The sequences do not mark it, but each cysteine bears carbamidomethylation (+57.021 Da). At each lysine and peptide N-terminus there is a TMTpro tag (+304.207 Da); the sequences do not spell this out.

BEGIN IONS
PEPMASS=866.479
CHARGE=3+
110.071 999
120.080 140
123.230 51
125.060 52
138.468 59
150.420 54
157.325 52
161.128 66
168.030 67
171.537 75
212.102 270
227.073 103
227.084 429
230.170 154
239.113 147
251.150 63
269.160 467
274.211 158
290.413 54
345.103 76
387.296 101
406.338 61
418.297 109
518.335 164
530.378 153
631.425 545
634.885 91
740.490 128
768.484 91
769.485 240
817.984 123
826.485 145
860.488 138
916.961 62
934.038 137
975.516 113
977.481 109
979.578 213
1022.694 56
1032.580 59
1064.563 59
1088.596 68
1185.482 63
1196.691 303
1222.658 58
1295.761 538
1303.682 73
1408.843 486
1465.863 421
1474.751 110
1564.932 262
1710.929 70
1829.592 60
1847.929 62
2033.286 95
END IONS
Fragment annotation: y2 +HL = 269.160; b5 = 1196.691; b6 +V = 1295.761; b7 +L = 1408.843; b8 +G = 1465.863; b9 +V = 1564.932; b10 2+ +S = 826.485; y2-H2O = 251.150; TH internal = 239.113; immonium H = 110.071; immonium F = 120.080
Sequence: KLGCEVLGVSVDSQFTHL
How sure: 85%
Other contenders: none of these (prob. 15%)
PTMs: only the fixed ones
Matched intensity: 44%
Backbone bonds with an ion: 7 of 17
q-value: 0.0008
Precursor neutral mass: 2596.415 Da
Specificity: one end was not made by the enzyme

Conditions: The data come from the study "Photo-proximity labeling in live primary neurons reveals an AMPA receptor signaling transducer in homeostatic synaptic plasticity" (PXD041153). The sample is from Rattus norvegicus. Sample conditions: material: primary neurons. The proteins underwent trypsin digestion. The spectra were recorded on Orbitrap Exploris 480. The software merged each recognised isotope cluster into one peak at charge 1.